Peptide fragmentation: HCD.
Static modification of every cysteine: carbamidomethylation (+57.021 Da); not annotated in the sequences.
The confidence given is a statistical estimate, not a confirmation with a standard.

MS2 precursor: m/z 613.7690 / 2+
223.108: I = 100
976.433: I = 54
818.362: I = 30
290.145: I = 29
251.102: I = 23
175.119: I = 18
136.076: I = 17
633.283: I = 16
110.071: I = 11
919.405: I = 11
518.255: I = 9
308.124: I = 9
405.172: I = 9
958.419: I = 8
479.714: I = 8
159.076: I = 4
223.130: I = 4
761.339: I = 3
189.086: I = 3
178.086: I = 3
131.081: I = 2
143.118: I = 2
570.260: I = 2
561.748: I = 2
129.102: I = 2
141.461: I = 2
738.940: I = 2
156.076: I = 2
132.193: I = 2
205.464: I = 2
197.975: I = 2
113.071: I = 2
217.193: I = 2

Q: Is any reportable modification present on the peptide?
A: No, there is none to report.

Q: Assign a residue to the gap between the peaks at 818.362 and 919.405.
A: The step is 101.043; threonine (T) has residue mass 101.048 and matches it.

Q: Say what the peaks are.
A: [(175.119, "y1"), (290.145, "y2"), (405.172, "y3"), (518.255, "y4"), (633.283, "y5"), (761.339, "y6"), (818.362, "y7"), (919.405, "y8"), (976.433, "y9"), (251.102, "b2"), (308.124, "b3"), (958.419, "y9-H2O"), (479.714, "y9-H2O²⁺"), (223.108, "a2"), (131.081, "GT-CO internal"), (159.076, "GT internal"), (136.076, "immonium Y")]

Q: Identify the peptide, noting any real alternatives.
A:
#1 SYGTGQDIDDR (prob. 0.99)